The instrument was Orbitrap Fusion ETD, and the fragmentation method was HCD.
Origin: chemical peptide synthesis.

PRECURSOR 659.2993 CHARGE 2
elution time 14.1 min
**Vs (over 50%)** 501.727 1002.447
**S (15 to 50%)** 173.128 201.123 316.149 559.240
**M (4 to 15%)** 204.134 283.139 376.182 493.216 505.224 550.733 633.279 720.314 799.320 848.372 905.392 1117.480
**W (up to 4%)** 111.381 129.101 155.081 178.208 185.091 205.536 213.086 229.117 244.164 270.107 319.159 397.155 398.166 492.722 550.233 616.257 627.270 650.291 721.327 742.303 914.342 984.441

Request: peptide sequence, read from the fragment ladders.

The precursor at m/z 659.2993 with charge 2+ has a neutral mass of 1316.584 Da.

The y series goes from the C-terminus, and its starting value is water plus a proton (19.018):
y2 204.134: +185.116 = a gap consistent with G + K
y3 319.159: +115.025 = D
y4 376.182: +57.023 = G
y5 505.224: +129.042 = E
y6 633.279: +128.055 = Q
y7 720.314: +87.035 = S
y8 848.372: +128.058 = Q
y9 905.392: +57.020 = G
y10 1002.447: +97.055 = P
y11 1117.480: +115.033 = D
Between the last y ion and the whole peptide (MH+): 200.11 = a gap consistent with L/I + S, or T + V

Here is the b series, read from the N-terminus and starting from a proton (1.007):
b2 201.123: +200.116 = a gap consistent with L/I + S, or T + V
b3 316.149: +115.026 = D

Result: {200.116}DPGQSQEGD{185.116}, incomplete where a mass is shown.

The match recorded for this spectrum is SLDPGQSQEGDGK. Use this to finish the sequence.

200.116 = SL (calculated 200.116)
185.116 = GK (calculated 185.116)
Peptide mass: 1316.584 Da (calculated).

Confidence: high, 99%
What each peak is: 129.101 y1-H2O, 155.081 internal-PG, 173.128 a2, 185.091 internal-DP-CO, 201.123 b2, 204.134 y2, 213.086 internal-DP, 229.117 internal-LD, 270.107 internal-DPG, 283.139 internal-PGQ, 316.149 b3, 319.159 y3, 376.182 y4, 398.166 internal-DPGQ, 492.722 y10-H2O(2+), 493.216 y10-NH3(2+), 501.727 y10(2+), 505.224 y5, 550.233 y11-H2O(2+), 550.733 y11-NH3(2+), 559.240 y11(2+), 616.257 y6-NH3, 627.270 internal-PGQSQE, 633.279 y6, 650.291 p-H2O(2+), 720.314 y7, 721.327 y7 M+1, 848.372 y8, 905.392 y9, 984.441 y10-H2O, 1002.447 y10, 1117.480 y11